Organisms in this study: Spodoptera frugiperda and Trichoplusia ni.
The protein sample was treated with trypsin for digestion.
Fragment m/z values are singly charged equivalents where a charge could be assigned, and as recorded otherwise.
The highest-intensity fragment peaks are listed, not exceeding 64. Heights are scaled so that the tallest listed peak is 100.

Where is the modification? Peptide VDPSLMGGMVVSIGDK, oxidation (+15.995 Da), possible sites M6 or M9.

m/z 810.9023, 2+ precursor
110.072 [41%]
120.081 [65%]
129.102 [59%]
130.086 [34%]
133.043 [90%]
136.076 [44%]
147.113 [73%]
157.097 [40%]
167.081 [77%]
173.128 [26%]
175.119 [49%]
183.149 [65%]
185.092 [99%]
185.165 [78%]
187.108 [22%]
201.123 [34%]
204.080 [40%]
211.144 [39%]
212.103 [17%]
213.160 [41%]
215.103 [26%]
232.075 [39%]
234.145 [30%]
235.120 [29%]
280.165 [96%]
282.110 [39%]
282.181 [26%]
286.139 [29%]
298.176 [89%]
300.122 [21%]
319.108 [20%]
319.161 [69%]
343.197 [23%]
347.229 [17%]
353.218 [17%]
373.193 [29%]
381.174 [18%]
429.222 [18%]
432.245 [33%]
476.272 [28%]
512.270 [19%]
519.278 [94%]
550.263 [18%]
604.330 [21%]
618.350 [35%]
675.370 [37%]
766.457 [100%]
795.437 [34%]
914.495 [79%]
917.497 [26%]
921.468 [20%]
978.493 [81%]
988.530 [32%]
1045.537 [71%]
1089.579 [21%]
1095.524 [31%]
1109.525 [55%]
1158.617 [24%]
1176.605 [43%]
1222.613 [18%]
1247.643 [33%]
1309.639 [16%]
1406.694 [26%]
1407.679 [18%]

M9 accounts for y9 at 921.468 and y10 at 978.493, which M6 cannot do. The peptide is VDPSLMGGM(ox)VVSIGDK, with the modification on M9.

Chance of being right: 99%
Identified fragments: {"280.165": "internal PSL-H2O", "519.278": "y5", "298.176": "internal PSL", "978.493": "y10", "914.495": "y10-CH4SO", "147.113": "y1", "1045.537": "y11-CH4SO", "319.161": "y3", "129.102": "y1-H2O", "1109.525": "y11", "618.350": "y6", "130.086": "y1-NH3", "432.245": "y4", "286.139": "internal IGD", "1406.694": "y14", "215.103": "b2", "1158.617": "y12-CH4SO", "187.108": "a2", "921.468": "y9", "512.270": "b5", "381.174": "b4-H2O", "1222.613": "y12", "1309.639": "y13"}